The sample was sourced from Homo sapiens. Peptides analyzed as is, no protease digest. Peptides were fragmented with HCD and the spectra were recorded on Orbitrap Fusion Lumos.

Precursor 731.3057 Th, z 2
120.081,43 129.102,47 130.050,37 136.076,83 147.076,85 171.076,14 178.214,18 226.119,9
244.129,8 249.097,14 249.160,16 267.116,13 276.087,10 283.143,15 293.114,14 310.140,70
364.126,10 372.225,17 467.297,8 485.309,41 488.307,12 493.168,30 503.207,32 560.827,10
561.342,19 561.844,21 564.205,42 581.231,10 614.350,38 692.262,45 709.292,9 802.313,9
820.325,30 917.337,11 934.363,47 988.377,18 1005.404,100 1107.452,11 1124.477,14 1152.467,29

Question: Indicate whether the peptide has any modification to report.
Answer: Yes, the peptide carries cyclisation to pyroglutamate on the N-terminus.

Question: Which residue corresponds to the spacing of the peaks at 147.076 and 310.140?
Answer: It works out to 163.064, which fits tyrosine (Y) (residue mass 163.063).

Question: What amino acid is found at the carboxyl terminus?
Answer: Glutamine (Q)

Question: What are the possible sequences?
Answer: (-17.03)-QHDEAQQNAFYQ
ID confidence: firm

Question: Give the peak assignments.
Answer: 1005.404 b9 | 147.076 y1 | 136.076 immonium Y | 310.140 y2 | 934.363 b8 | 692.262 b6 | 120.081 immonium F | 564.205 b5 | 130.050 y1-NH3 | 503.207 b9^2 | 820.325 b7 | 493.168 b4 | 1152.467 b10 | 988.377 b9-NH3 | 1124.477 a10 | 293.114 y2-NH3 | 249.097 b2 | 917.337 b8-NH3 | 364.126 b3 | 802.313 b7-H2O

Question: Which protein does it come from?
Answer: Immunoglobulin G-binding protein A (spa, P38507, Staphylococcus aureus), residues 38 to 49.

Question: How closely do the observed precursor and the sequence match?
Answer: Calculated m/z: 731.3051; error: +0.8 ppm.

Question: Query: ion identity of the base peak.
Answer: At m/z 1005.404: b9, corresponding to the first 9 residues (QHDEAQQNA), charge 1+.